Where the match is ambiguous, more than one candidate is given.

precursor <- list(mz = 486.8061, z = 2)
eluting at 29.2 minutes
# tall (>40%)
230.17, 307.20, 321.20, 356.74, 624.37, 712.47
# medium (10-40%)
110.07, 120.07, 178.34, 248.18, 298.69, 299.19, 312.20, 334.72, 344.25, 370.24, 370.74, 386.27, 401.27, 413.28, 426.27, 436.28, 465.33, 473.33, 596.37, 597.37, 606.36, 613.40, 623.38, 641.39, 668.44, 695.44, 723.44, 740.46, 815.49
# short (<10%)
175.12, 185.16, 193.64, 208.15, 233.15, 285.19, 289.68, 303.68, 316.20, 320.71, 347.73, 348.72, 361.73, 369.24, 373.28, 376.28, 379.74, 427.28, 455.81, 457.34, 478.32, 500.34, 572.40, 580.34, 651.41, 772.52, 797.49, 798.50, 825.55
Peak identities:
y1	120.07
y2	233.15
b1	386.27
b4	641.39
b4++	321.20
b5	740.46
b5++	370.74
b6++	427.28
b2-NH3	426.27
b4-H2O	623.38
b4-NH3	624.37
b4-H2O++	312.20
b5-NH3	723.44
b5-H2O++	361.73
a4	613.40
a5	712.47
cleaved tag	230.17
Proposed sequence: [TMT6plex]-RGPTVIT (0.85) or other (0.15)
Precursor error: +1.0 ppm
Explained intensity: 39%
Cleavages seen: 4 of 6
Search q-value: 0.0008
Observed mass: 971.598 Da
Order not shown by the fragments: G2-T4

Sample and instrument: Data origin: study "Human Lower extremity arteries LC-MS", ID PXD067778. The sample was obtained from Homo sapiens. Sample details: material: lower extremity artery. The peptides come from proteins digested with trypsin. Spectra from TripleTOF 5600, fragmentation method HCD.